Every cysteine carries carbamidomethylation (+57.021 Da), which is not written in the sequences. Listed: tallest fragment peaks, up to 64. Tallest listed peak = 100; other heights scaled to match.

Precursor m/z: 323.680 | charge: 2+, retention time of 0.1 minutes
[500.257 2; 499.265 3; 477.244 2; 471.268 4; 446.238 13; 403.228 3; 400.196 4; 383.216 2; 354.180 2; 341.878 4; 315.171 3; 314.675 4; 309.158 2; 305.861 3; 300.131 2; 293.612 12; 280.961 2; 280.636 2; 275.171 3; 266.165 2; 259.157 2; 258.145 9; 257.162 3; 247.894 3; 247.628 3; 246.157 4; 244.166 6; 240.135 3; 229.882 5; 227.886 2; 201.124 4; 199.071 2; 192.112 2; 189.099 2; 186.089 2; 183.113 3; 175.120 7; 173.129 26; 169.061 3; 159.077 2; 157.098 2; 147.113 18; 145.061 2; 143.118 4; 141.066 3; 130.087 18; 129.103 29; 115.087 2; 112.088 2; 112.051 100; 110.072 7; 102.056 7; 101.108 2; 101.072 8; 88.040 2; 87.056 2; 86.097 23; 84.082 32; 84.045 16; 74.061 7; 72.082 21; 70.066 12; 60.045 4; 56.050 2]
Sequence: TVGGGQK
P(correct): 0.95
Molecular formula: C26H47N9O10 | Calculated monoisotopic mass: 645.3446 Da | Bond coverage: 5 of 6 | Organism: Homo sapiens | Measured neutral mass: 645.345 Da | Order taken from the database: T1-V2
Peak annotations:
72.082,V immonium
74.061,a1
84.045,Q-NH3 immonium
84.082,K-NH3 immonium
101.072,Q immonium
101.108,K immonium
129.103,y1-H2O
130.087,y1-NH3
147.113,y1
173.129,a2
183.113,b2-H2O
201.124,b2
240.135,b3-H2O
257.162,y2-H2O
258.145,b3
275.171,y2
300.131,int(GGGQ)
314.675,prec-H2O 2+
315.171,b4
354.180,b5-H2O
446.238,y5

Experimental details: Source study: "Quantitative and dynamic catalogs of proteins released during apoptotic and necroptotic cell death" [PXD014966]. The sample was taken from Homo sapiens. Recorded for this sample: time: 1 h; method: label-free. Enzymatic digestion was performed using trypsin. Precursor fragmentation: HCD.